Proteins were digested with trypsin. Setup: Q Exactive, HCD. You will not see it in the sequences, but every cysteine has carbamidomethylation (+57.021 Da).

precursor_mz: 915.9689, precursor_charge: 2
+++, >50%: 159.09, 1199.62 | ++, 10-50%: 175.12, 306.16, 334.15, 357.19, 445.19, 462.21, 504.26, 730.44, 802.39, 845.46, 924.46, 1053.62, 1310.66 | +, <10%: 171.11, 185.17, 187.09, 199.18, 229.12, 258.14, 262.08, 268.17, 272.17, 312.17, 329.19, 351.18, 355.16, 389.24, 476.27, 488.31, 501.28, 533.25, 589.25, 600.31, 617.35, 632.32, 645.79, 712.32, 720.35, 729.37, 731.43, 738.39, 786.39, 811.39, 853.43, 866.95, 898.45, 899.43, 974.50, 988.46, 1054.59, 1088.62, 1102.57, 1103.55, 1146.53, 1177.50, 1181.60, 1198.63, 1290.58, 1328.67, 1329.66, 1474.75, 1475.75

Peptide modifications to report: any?
Yes - deamidation on N10.

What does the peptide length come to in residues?
Its length is 16 residues.

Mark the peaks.
389.24 (y3), 488.31 (y4), 617.35 (y5), 730.44 (y6), 845.46 (y7), 974.50 (y8), 1102.57 (y10), 1199.62 (y11), 600.31 (y11++), 1474.75 (y13), 171.11 (b2), 357.19 (b3), 504.26 (b4), 632.32 (b5), 729.37 (b6), 786.39 (b7), 258.14 (y2-H2O), 1181.60 (y11-H2O), 1310.66 (y12-NH3), 329.19 (a3), 476.27 (a4), 229.12 (int N[Deamidated]L), 306.16 (int WF-CO), 334.15 (int WF), 355.16 (int PGAE), 462.21 (int WFQ), 159.09 (W immonium), 1475.75 (y13 isotope)

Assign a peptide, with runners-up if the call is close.
AVWFQPGAEN[Deamidated]LEVIEK
Match confidence: 99%
Other candidates: -

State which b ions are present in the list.
b2, b3, b4, b5, b6 and b7.

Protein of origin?
CoA-binding domain-containing protein (aq_1869, O67717), residues 102 to 117.

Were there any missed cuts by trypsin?
Missed sites: 0.

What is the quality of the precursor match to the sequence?
The calculated value is m/z 915.9673, and the resulting error is +1.8 ppm.